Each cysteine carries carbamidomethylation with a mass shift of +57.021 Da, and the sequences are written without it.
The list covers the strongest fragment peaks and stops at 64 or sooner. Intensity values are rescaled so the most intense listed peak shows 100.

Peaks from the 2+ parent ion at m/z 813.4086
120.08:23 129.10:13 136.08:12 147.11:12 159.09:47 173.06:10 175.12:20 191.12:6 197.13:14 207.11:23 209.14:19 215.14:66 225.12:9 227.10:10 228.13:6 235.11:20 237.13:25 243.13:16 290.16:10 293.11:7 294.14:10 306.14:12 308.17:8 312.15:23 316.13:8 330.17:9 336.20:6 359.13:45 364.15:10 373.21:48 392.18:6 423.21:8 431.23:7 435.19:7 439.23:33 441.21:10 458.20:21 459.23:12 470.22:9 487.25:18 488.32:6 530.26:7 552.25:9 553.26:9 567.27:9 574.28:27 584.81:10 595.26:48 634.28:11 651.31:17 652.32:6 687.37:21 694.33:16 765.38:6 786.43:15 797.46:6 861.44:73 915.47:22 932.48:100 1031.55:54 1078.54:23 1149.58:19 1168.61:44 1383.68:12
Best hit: [+43.0058]-EWVHVAPLPDTYR (99%)
Theoretical neutral mass: 1624.7998 Da
Mass error: +1.8 ppm
Measured neutral mass: 1624.803 Da
Order taken from the database: P7-L8, P9-D10, T11-Y12
Fragment annotation: 175.12 = y(1) | 439.23 = y(3) | 651.31 = y(5) | 861.44 = y(7) | 431.23 = y(7)^2 | 932.48 = y(8) | 1031.55 = y(9) | 1168.61 = y(10) | 584.81 = y(10)^2 | 173.06 = b(1) | 359.13 = b(2) | 458.20 = b(3) | 595.26 = b(4) | 694.33 = b(5) | 634.28 = y(5)-NH3 | 567.27 = a(4) | 209.14 = int VH-CO | 237.13 = int VH | 308.17 = int HVA | 336.20 = int VHV | 423.21 = int WVH | 136.08 = imm Y | 159.09 = imm W
Likely co-fragmented peptide: EISFAYEVLSNPEK [z=2] - 147.11 = y(1) | 243.13 = b(2) | 330.17 = b(3) | 373.21 = y(3) | 487.25 = y(4) | 574.28 = y(5) | 687.37 = y(6) | 786.43 = y(7) | 915.47 = y(8) | 1078.54 = y(9) | 1149.58 = y(10) | 1383.68 = y(12)

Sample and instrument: The sample analysed here came from Homo sapiens. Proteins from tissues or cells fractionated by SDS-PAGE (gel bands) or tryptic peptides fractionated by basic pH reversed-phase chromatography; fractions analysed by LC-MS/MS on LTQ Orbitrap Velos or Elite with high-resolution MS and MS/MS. Experimental condition: clinical group: histologically normal; time: adult; material: monocytes; extract: basic reversed-phase peptide fractionation; method: basic reversed-phase fractionation, LTQ Orbitrap Elite; fraction: 13. Digested with trypsin. The fragments were produced by HCD.